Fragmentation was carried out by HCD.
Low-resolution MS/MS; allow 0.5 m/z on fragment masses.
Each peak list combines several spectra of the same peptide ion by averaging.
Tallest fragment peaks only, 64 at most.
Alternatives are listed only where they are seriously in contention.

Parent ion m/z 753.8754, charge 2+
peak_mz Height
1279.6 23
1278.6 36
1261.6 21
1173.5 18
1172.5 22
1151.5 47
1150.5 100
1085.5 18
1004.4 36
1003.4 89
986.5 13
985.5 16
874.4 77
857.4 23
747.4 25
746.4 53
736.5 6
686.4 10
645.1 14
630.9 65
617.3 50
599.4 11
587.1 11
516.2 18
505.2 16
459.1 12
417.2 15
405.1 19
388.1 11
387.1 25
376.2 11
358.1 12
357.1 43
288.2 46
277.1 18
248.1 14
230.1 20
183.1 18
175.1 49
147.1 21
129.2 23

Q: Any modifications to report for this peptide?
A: Nope.

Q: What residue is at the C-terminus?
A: That is arginine (R).

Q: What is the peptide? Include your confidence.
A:
#1 VEQFEQEISELR: 99%

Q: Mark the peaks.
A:
175.1,y1
288.2,y2
357.1,b3
358.1,b3 13C
417.2,y3
599.4,y5-H2O
617.3,y5
630.9,y10-H2O++
746.4,y6
747.4,y6 13C
857.4,y7-NH3
874.4,y7
985.5,y8-H2O or b8-H2O
1003.4,y8
1004.4,y8 13C
1150.5,y9
1151.5,y9 13C
1261.6,y10-NH3
1278.6,y10
1279.6,y10 13C

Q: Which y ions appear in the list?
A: y1, y2, y3, y5, y6, y7, y8, y9 and y10.

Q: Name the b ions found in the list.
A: b3.